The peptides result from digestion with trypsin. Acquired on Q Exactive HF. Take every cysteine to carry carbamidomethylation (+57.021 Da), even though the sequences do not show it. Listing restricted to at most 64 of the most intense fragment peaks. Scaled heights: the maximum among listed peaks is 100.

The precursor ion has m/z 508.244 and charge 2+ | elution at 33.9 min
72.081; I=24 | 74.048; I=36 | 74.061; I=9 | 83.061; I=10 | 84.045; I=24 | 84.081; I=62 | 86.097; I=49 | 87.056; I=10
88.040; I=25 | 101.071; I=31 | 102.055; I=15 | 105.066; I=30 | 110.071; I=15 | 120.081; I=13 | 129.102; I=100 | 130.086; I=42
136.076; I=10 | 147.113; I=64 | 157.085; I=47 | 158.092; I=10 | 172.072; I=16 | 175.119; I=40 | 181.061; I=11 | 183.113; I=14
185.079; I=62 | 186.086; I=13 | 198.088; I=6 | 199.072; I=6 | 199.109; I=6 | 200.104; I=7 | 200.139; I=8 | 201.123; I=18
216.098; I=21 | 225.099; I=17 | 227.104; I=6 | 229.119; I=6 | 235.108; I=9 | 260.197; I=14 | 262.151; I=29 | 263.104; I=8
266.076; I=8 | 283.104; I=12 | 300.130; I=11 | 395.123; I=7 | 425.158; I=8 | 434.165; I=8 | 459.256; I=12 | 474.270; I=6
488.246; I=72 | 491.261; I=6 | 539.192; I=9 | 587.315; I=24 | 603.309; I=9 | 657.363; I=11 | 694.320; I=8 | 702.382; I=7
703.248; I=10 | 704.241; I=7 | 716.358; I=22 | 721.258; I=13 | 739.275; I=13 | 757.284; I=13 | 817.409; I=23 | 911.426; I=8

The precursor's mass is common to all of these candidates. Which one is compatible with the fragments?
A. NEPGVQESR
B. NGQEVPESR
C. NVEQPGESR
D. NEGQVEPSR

B, which is NGQEVPESR.

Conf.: 0.99
Assigned peaks:
175.119 → y_1 +R
262.151 → y_2 +S
488.246 → y_4 +PE
587.315 → y_5 +V
716.358 → y_6 +E
172.072 → b_2 +NG
300.130 → b_3 +Q
158.092 → y_1-NH3
283.104 → b_3-NH3
87.056 → a_1
72.081 → imm(V)
84.045 → imm(E-H2O)
101.071 → imm(Q)
102.055 → imm(E)